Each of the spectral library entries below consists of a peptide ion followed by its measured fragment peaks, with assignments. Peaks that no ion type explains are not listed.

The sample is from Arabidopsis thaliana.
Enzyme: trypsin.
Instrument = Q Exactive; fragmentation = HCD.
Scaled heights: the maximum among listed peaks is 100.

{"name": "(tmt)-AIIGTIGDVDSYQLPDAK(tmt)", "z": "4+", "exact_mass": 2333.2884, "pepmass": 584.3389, "mz": [136.078,185.095,187.111,203.070,213.090,215.106,223.111,230.174,251.108,273.217,284.129,286.144,292.134,301.212,302.142,330.205,376.282,379.169,386.305,387.152,414.298,447.320,494.195,527.385,562.349,657.464,659.403,667.446,685.455,772.491,780.533,781.524,798.539,952.579,953.585,970.594], "intensity": [67.8,7.8,6.1,5.8,10.0,8.4,9.4,23.7,3.6,4.4,5.3,7.2,10.3,17.0,3.2,25.9,20.5,2.9,6.2,3.4,41.0,63.6,2.8,26.2,35.6,10.3,100.0,28.4,54.6,11.5,4.1,3.3,8.0,4.4,4.7,17.8], "ann": ["imm Y","internal PD-28","internal DV-28","internal DS","internal PD","internal DV","internal SY-28","tag ion","internal SY","a1","internal PDA","internal IGD","internal YQ","b1","internal VDS","y4(2+)","y1","internal SYQ","a2","internal GDVD","b2","y2","internal DSYQ","b3","y3","a5","y4","b5-18","b5","y5","b6-18","b6-18 M+1","b6","b8-18","b8-18 M+1","b8"]}
Estimated probability: 99%

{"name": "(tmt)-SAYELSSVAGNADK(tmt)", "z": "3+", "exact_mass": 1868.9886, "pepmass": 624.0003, "mz": [136.075,230.169,376.274,388.238,491.300,551.305,562.336,652.345,676.376,680.342,716.382,733.400,787.420,793.429,804.440,862.455,880.468,939.500,949.476,967.497], "intensity": [14.9,97.1,99.3,11.9,34.1,20.6,20.1,8.1,14.8,100.0,9.7,38.0,7.9,28.4,21.1,11.6,15.9,9.7,47.7,21.5], "ann": ["imm Y","tag ion","y1","b2","y2","b3","y3","a4","y4","b4","y5-17","y5","y6-17","b5","y6","b6-18","b6","a7","b7-18","b7"]}
Estimated probability: 99%

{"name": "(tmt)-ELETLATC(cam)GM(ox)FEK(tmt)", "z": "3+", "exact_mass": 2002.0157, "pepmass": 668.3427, "mz": [120.080,133.042,230.169,331.215,359.212,376.274,472.294,487.307,505.317,601.338,602.349,652.384,684.373,702.384,735.421,787.474,792.442,797.459,815.468,856.439,886.503,952.479,969.543,987.554], "intensity": [17.4,15.8,100.0,13.4,7.0,70.9,8.1,7.1,36.6,24.5,6.7,39.3,22.4,54.8,7.8,6.8,26.1,7.0,36.4,8.9,25.4,9.3,6.6,7.6], "ann": ["imm F","imm C(cam)","tag ion","a1","b1","y1","b2","y2-18","y2","b3","b3 M+1","y3","b4-18","b4","y4-64","a5","y5-64","b5-18","b5","y5","b6","y6-64","b7-18","b7"]}
Estimated probability: 99%

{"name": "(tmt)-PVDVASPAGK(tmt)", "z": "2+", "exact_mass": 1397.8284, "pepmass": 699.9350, "mz": [230.174,376.282,398.304,426.298,433.305,504.352,541.325,601.398,640.396,688.436,691.411,711.438,759.471,798.463,858.533,973.578], "intensity": [100.0,17.6,10.2,9.7,8.8,3.2,43.1,34.9,10.5,14.0,4.1,9.3,12.6,12.9,10.4,5.4], "ann": ["tag ion","y1","a2","b2","y2","y3","b3","y4","b4","y5","precursor-17(2+)","b5","y6","b6","y7","y8"]}
Estimated probability: 99%

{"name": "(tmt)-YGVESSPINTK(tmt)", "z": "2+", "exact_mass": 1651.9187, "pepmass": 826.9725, "mz": [230.171,365.239,376.278,393.235,450.257,477.324,521.329,549.324,591.369,678.372,801.506,818.464,824.437,834.428,852.434,888.538,975.570,1034.587,1062.570,1104.617,1176.618,1260.702,1277.658], "intensity": [100.0,10.9,25.3,15.4,18.7,13.4,12.1,13.6,21.3,20.3,34.9,17.4,10.5,8.1,30.7,11.7,12.2,4.1,7.1,10.7,9.7,11.2,3.9], "ann": ["tag ion","a1","y1","b1","b2","y2","a3","b3","y3","b4","y5","precursor-17(2+)","a6","b6-18","b6","y6","y7","a8","b8","y8","b9","y10","b10"]}
Estimated probability: 99%

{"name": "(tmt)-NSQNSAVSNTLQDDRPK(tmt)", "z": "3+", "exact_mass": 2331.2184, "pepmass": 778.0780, "mz": [230.169,315.215,344.212,372.728,376.273,403.252,473.326,612.403,629.429,673.343,744.450,751.402,760.369,772.074,772.402,831.409,842.448,930.471,987.532,1100.619,1315.702,1384.734,1402.740], "intensity": [100.0,63.3,24.5,47.9,8.8,11.2,47.1,9.5,21.3,13.8,20.2,12.7,19.8,23.5,46.4,43.4,10.9,25.3,12.9,13.8,13.9,11.3,24.0], "ann": ["tag ion","y3(2+)","b1","y4(2+)","y1","a2","y2","y3-17","y3","b4","y4","y11(2+)","b5","precursor-18(3+)","precursor-17(3+)","b6","y5-17","b7","y6","y7","y9","y10-18","y10"]}
Estimated probability: 99%